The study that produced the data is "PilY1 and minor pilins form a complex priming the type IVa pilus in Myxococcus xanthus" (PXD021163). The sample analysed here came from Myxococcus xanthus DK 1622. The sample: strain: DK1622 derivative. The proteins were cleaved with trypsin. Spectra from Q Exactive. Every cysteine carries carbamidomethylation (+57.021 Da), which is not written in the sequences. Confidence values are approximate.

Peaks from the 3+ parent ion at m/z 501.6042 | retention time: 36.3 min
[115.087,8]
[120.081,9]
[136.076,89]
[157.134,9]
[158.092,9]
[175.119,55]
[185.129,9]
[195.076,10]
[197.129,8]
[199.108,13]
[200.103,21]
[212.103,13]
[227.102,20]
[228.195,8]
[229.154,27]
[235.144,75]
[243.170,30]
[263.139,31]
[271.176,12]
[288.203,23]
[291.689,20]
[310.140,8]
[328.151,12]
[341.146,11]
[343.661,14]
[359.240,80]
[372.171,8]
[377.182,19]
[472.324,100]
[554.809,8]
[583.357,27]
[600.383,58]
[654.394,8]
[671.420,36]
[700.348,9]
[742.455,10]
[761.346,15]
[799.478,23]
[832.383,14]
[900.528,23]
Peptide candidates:
* YVNPETGAAQLALR (0.99)
Calculated mass: 1501.7889 Da
Precursor error: +1.2 ppm
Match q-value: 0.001
Residues the ladder does not order: Y1-V2, P4-E5
Peak assignments: 136.076 (immonium Y), 157.134 (int(LA-CO)), 158.092 (y1-NH3), 175.119 (y1), 185.129 (int(LA)), 199.108 (int(PE-CO)), 200.103 (int(AQ)), 212.103 (int(NP)), 227.102 (int(PE)), 235.144 (a2), 263.139 (b2), 271.176 (y2-NH3), 288.203 (y2), 310.140 (int(PET-H2O)), 328.151 (int(PET)), 341.146 (int(NPE)), 359.240 (y3), 377.182 (b3), 472.324 (y4), 554.809 (y11-H2O²⁺), 583.357 (y5-NH3), 600.383 (y5), 654.394 (y6-NH3), 671.420 (y6), 742.455 (y7), 761.346 (b7), 799.478 (y8), 832.383 (b8), 900.528 (y9)